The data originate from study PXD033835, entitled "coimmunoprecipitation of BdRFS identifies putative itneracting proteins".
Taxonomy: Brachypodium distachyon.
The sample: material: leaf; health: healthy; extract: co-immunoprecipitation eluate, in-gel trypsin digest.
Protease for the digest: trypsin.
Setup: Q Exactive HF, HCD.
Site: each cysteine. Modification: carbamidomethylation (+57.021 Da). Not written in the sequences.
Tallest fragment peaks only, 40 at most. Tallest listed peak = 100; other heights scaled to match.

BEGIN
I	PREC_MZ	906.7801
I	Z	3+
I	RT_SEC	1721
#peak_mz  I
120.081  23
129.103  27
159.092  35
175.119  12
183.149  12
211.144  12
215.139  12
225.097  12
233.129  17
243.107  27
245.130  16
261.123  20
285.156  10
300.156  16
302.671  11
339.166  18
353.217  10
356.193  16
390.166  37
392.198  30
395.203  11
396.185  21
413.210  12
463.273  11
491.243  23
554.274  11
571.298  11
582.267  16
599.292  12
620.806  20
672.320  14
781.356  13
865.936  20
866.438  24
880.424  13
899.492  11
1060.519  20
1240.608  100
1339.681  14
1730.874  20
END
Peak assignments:
175.119: y1 +R
672.320: y5
899.492: y7 +VK
1240.608: y10 +PED
620.806: y10²⁺
1339.681: y11 +V
1730.874: y14 +PFF
865.936: y14²⁺
1060.519: y17²⁺ +PYE
243.107: b2 +QN
356.193: b3 +L
413.210: b4 +G
599.292: b5 +W
392.198: y6-NH3²⁺
225.097: b2-H2O
339.166: b3-NH3
395.203: b4-H2O
396.185: b4-NH3
582.267: b5-NH3
571.298: a5
233.129: int. PY-CO
245.130: int. PF
261.123: int. PY
285.156: int. NLG
390.166: int. PYE
781.356: int. PYEPFF
120.081: imm. F
159.092: imm. W
866.438: y14²⁺ iso1
Candidates, best first:
* QNLGWPYEPFFVPEDVKSHWSR (90%)
PTMs: none
Chemical formula: C129H176N32O34
Explained intensity: 80%
Bond coverage: 10 of 21
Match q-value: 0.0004